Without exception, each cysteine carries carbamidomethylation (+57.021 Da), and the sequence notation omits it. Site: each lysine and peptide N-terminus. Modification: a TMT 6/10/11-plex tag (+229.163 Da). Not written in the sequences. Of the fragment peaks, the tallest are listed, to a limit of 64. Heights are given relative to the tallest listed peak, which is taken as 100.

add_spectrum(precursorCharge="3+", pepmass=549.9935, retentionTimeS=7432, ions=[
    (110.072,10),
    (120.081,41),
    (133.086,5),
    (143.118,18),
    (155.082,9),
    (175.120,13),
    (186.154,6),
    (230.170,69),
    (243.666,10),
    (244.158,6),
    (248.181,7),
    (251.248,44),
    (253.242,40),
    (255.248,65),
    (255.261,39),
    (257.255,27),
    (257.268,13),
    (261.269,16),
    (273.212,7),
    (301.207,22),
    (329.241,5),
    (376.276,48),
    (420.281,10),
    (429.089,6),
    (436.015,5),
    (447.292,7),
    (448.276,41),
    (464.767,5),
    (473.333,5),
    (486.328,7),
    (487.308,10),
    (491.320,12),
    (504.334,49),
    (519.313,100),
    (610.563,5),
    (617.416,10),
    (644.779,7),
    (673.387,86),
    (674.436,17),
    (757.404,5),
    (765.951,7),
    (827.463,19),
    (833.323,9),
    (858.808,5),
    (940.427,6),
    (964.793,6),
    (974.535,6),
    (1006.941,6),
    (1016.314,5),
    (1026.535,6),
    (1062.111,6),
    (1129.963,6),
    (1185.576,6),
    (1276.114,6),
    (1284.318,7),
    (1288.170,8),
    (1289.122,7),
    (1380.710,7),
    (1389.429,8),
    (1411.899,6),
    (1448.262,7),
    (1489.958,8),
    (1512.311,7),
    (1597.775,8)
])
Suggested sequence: AFAPGPGFGIQK, probability 0.99
Modifications: only the fixed ones
Theoretical neutral mass: 1646.9550 Da
Error: +2.2 ppm
Neutral mass: 1646.959 Da
Residues the ladder does not order: P4-G5, P6-G7
Peak annotations: Imm-F 120.081 | int. PG 155.082 | cleaved tag 230.170 | y2-NH3 2+ 244.158 | a1 273.212 | b1 301.207 | y1 376.276 | a2 420.281 | b2 448.276 | y2-NH3 487.308 | a3 491.320 | y2 504.334 | b3 519.313 | y3 617.416 | b5 673.387 | y4 674.436 | b7 827.463 | b8 974.535

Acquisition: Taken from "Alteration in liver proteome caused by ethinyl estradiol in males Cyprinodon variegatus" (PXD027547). The specimen is from Cyprinodon variegatus. Sample conditions: run type: fraction series; material: liver; sex: male; TMT mix: 5 ethinyl estradiol 100 ng/L pools and 5 solvent control (DMSO) pools; time: 7 days exposure. Protease for the digest: trypsin. These spectra were measured on LTQ Orbitrap Elite.